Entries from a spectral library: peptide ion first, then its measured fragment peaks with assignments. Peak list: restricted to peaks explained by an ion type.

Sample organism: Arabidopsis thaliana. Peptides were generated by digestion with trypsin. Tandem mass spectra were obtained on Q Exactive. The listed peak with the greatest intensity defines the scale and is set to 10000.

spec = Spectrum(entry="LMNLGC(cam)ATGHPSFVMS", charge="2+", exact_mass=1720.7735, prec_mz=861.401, peak_list=[(120.082, 6505, "imm. F"), (217.139, 7158, "a2"), (237.092, 1714, "y2"), (245.133, 5664, "b2"), (314.152, 775, "internal PSF-H2O"), (332.161, 777, "internal PSF"), (359.177, 10000, "b3"), (431.231, 1660, "internal PSFV"), (667.319, 2614, "y6"), (962.435, 1471, "y9"), (1015.461, 1769, "y10-H2O"), (1027.484, 826, "a10"), (1033.486, 1897, "y10"), (1055.477, 849, "b10"), (1193.511, 2120, "y11"), (1250.545, 6248, "y12"), (1363.614, 2134, "y13"), (1477.642, 1714, "y14")])
Reliability: near certain, 99%

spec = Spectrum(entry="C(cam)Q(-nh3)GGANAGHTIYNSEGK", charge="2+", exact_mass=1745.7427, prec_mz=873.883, peak_list=[(129.103, 3792, "y1-H2O"), (130.087, 1575, "y1-NH3"), (136.077, 1082, "imm. Y"), (147.114, 1969, "y1"), (186.088, 718, "internal AN"), (186.125, 2256, "y2-H2O"), (187.109, 581, "y2-NH3"), (204.135, 8647, "y2"), (272.070, 1077, "b2"), (278.116, 603, "internal YN"), (300.132, 991, "internal GGAN"), (315.166, 2281, "y3-H2O"), (329.092, 5234, "b3"), (333.178, 1644, "y3"), (369.089, 586, "b4-NH3"), (386.114, 10000, "b4"), (420.211, 4084, "y4"), (457.153, 3662, "b5"), (517.229, 907, "y5-NH3"), (534.255, 4258, "y5"), (571.193, 1539, "b6"), (588.791, 556, "y11++"), (642.233, 5737, "b7"), (645.811, 928, "y12++"), (697.319, 6821, "y6"), (738.349, 995, "y15++"), (738.856, 1010, "y15++ iso1"), (808.317, 1917, "a9"), (810.408, 2800, "y7"), (836.311, 3286, "b9"), (864.881, 2021, "precursor-H2O++"), (865.373, 3708, "precursor-NH3++"), (911.452, 4839, "y8"), (919.359, 1135, "b10-H2O"), (937.361, 3750, "b10"), (1022.456, 605, "a11"), (1030.496, 639, "y9-H2O"), (1032.442, 2351, "b11-H2O"), (1033.432, 1614, "b11-NH3"), (1048.509, 2671, "y9"), (1050.454, 3086, "b11"), (1087.525, 1024, "y10-H2O"), (1088.514, 837, "y10-NH3"), (1105.532, 5410, "y10"), (1176.572, 2257, "y11"), (1196.491, 687, "b12-NH3"), (1213.512, 2361, "b12"), (1273.592, 579, "y12-NH3"), (1290.610, 1486, "y12"), (1310.529, 582, "b13-NH3"), (1327.552, 1361, "b13"), (1525.627, 613, "b15-H2O"), (1526.615, 762, "b15-NH3"), (1543.618, 1354, "b15")])
Reliability: very likely, 90%